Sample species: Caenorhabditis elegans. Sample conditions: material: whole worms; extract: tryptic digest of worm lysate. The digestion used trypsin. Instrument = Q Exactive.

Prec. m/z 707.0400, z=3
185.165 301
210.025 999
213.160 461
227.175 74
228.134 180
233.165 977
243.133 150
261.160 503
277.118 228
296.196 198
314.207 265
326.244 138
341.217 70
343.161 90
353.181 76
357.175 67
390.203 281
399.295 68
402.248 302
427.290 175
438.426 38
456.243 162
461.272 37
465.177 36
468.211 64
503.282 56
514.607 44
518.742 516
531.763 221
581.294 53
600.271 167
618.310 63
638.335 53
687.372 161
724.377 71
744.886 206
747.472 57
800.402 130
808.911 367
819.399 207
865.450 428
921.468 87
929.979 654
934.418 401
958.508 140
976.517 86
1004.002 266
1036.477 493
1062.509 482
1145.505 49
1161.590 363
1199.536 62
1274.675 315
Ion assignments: 185.165 internal-VI-CO | 213.160 internal-VI | 228.134 internal-VGA | 233.165 a2 | 243.133 internal-EL | 261.160 b2 | 277.118 internal-FE | 343.161 internal-QDV | 357.175 internal-LQD | 390.203 b3 | 402.248 y4 | 456.243 internal-LQDV | 503.282 b4 | 531.763 y10^2 | 581.294 y11^2 | 618.310 y6 | 687.372 y13^2 | 744.886 y14^2 | 800.402 y15-NH3^2 | 808.911 y15^2 | 819.399 y8 | 865.450 y16^2 | 921.468 y17-NH3^2 | 929.979 y17^2 | 934.418 y9 | 958.508 b8 | 1062.509 y10 | 1161.590 y11 | 1274.675 y12
Sequences that fit:
* LFELQDVIVKDSNTDVGAR (99%)
Theoretical neutral mass: 2118.0957 Da | Precursor mass error: +1.2 ppm | Cleavages seen: 12 of 18 | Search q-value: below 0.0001 | Protein: Phenylalanine--tRNA ligase beta subunit (fars-3, Q19713) | Protein positions: 475-493 | Precursor neutral mass: 2118.098 Da | Stretches of unproven order: L1-F2, S12-N13, T14-D15, V16-R19